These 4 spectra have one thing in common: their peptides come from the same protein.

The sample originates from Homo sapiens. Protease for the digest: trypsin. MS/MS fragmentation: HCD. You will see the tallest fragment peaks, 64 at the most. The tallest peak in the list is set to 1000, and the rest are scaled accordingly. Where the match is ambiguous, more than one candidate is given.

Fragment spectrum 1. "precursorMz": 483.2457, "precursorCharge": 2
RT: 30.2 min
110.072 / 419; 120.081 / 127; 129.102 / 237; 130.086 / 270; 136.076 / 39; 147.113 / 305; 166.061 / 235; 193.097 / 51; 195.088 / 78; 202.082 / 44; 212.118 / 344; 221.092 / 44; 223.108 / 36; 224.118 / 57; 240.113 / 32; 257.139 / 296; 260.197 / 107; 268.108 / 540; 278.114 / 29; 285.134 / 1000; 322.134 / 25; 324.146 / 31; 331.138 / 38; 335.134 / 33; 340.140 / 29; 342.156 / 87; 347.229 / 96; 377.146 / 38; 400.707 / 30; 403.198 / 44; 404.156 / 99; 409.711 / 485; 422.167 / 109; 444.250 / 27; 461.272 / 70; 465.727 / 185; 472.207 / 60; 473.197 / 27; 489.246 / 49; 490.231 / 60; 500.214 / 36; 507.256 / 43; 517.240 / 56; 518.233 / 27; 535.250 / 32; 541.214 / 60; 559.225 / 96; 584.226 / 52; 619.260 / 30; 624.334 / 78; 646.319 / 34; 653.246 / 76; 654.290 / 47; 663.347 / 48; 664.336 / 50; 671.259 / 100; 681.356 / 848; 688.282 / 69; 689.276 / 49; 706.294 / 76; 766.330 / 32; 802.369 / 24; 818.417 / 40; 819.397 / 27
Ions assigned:
mz,ion
147.113,y1 +K
260.197,y2 +L
347.229,y3 +S
461.272,y4 +N
624.334,y5 +Y
681.356,y6 +G
818.417,y7 +H
409.711,y7^2+
285.134,b2 +FH
342.156,b3 +G
619.260,b5 +YN
706.294,b6 +S
129.102,y1-H2O
130.086,y1-NH3
444.250,y4-NH3
663.347,y6-H2O
664.336,y6-NH3
400.707,y7-H2O^2+
324.146,b3-H2O
688.282,b6-H2O
257.139,a2
193.097,GY-CO internal
195.088,HG internal
202.082,NS internal
221.092,GY internal
278.114,YN internal
335.134,GYN internal
422.167,GYNS internal
110.072,immonium H
120.081,immonium F
136.076,immonium Y
Match: FHGYNSLK
Match confidence: 99%
Other contenders: -

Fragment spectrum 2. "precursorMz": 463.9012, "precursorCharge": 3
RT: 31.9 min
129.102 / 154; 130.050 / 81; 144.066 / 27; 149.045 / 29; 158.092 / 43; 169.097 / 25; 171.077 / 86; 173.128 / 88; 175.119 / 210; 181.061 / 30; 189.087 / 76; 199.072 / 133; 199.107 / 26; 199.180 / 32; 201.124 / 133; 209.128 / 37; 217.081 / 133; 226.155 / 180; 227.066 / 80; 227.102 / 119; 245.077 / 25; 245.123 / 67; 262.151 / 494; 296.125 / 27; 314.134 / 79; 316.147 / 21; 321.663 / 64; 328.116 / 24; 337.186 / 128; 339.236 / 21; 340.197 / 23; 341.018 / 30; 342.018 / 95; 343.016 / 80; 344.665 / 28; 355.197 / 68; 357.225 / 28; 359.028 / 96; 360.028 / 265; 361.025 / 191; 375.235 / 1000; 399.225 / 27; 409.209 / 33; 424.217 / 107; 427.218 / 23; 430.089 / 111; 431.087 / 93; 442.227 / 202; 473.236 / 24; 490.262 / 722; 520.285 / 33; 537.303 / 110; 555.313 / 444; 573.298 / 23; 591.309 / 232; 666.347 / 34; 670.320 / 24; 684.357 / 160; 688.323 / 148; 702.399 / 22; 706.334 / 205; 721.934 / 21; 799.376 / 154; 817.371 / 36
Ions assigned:
mz,ion
175.119,y1 +R
262.151,y2 +S
375.235,y3 +L
490.262,y4 +D
591.309,y5 +T
706.334,y6 +D
226.155,b2 +KP
355.197,b3 +Q(deam)
442.227,b4 +S
555.313,b5 +L
684.357,b6 +E
799.376,b7 +D
158.092,y1-NH3
245.123,y2-NH3
357.225,y3-H2O
473.236,y4-NH3
573.298,y5-H2O
688.323,y6-H2O
344.665,y6-H2O^2+
817.371,y7-H2O
209.128,b2-NH3
337.186,b3-H2O
169.097,b3-H2O^2+
424.217,b4-H2O
537.303,b5-H2O
666.347,b6-H2O
173.128,SL-CO internal
189.087,Q(deam)S-CO internal
199.072,Q(deam)S-H2O internal
199.107,PQ(deam)-CO internal
201.124,SL internal
217.081,Q(deam)S internal
227.066,ED-H2O internal
227.102,PQ(deam) internal
245.077,ED internal
296.125,PQ(deam)S-H2O internal
314.134,PQ(deam)S internal
316.147,DLS internal
427.218,PQ(deam)SL internal
Match: KPQ(deam)SLEDTDLSR
Match confidence: 99%
Other contenders: -

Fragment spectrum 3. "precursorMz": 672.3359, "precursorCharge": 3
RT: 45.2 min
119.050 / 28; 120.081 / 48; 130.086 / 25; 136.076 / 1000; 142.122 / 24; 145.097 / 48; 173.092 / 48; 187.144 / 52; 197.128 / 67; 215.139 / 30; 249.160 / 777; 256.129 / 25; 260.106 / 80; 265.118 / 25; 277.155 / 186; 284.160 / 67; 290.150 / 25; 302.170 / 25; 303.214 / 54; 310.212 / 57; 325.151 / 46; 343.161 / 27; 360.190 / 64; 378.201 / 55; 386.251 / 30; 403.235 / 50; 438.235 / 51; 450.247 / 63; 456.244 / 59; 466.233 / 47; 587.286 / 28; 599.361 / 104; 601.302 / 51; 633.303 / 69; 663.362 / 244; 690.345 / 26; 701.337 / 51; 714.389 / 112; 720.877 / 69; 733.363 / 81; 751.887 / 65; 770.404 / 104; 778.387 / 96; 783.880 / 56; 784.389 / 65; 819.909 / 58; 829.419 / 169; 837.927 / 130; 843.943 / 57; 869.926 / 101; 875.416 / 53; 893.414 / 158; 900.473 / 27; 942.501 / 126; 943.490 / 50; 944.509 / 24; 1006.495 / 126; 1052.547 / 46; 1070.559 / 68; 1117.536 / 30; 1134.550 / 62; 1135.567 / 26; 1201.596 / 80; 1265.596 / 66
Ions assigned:
mz,ion
303.214,y2 +RK
450.247,y3 +M(ox)
663.362,y5 +NV
778.387,y6 +D
893.414,y7 +D
1006.495,y8 +I
1134.550,y9 +Q
1265.596,y10 +M
633.303,y10^2+
733.363,y12^2+ +SL
783.880,y13^2+ +T
869.926,y15^2+ +TA
277.155,b2 +LY
378.201,b3 +T
130.086,y1-NH3
386.251,y3-CH4SO
599.361,y5-CH4SO
714.389,y6-CH4SO
829.419,y7-CH4SO
942.501,y8-CH4SO
1070.559,y9-CH4SO
1117.536,y9-NH3
1201.596,y10-CH4SO
601.302,y10-CH4SO^2+
751.887,y13-CH4SO^2+
837.927,y15-CH4SO^2+
360.190,b3-H2O
249.160,a2
145.097,TA-CO internal
173.092,TA internal
260.106,MQ internal
265.118,YT internal
284.160,TSL-H2O internal
302.170,TSL internal
136.076,immonium Y
784.389,y13^2+ M+1
Match: LYTATSLMQIDDNVM(ox)RK
Match confidence: 99%
Other contenders: -

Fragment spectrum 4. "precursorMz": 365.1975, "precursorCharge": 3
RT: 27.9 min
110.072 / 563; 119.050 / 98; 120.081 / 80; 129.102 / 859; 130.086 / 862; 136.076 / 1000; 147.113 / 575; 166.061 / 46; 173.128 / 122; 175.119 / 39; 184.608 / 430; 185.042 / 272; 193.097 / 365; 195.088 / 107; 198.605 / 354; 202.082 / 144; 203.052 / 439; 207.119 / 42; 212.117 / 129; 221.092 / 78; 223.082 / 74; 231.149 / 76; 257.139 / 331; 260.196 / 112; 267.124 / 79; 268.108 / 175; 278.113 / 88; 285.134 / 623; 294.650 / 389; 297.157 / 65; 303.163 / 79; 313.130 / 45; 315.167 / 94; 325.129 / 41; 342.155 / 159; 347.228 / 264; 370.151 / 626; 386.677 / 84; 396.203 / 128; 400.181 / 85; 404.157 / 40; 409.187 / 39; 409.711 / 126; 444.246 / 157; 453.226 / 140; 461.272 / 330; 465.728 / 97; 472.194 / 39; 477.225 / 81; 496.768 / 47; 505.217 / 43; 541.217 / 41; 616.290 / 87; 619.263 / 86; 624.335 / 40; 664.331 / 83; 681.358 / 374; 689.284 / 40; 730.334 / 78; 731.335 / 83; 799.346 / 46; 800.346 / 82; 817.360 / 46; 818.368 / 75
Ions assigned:
mz,ion
147.113,y1 +K
260.196,y2 +L
347.228,y3 +S
461.272,y4 +N
624.335,y5 +Y
681.358,y6 +G
409.711,y7^2+ +H
207.119,b3^2+ +KFH
129.102,y1-H2O
130.086,y1-NH3
444.246,y4-NH3
664.331,y6-NH3
396.203,b3-NH3
198.605,b3-NH3^2+
453.226,b4-NH3
616.290,b5-NH3
730.334,b6-NH3
817.360,b7-NH3
409.187,b7-NH3^2+
465.728,b8-NH3^2+
193.097,GY-CO internal
195.088,HG internal
202.082,NS internal
221.092,GY internal
257.139,FH-CO internal
278.113,YN internal
285.134,FH internal
297.157,NSL-H2O internal
315.167,NSL internal
342.155,FHG internal
472.194,HGYN internal
505.217,FHGY internal
110.072,immonium H
120.081,immonium F
136.076,immonium Y
Match: KFHGYNSLK
Match confidence: 99%
Other contenders: -

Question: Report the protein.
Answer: Monoacylglycerol lipase ABHD2 (ABHD2, P08910).

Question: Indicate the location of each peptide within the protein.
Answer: KPQSLEDTDLSR (282-293), LYTATSLMQIDDNVMRK (294-310), KFHGYNSLK (310-318), FHGYNSLK (311-318).

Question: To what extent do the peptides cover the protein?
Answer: Coverage by residue: 37 of 425 (9%).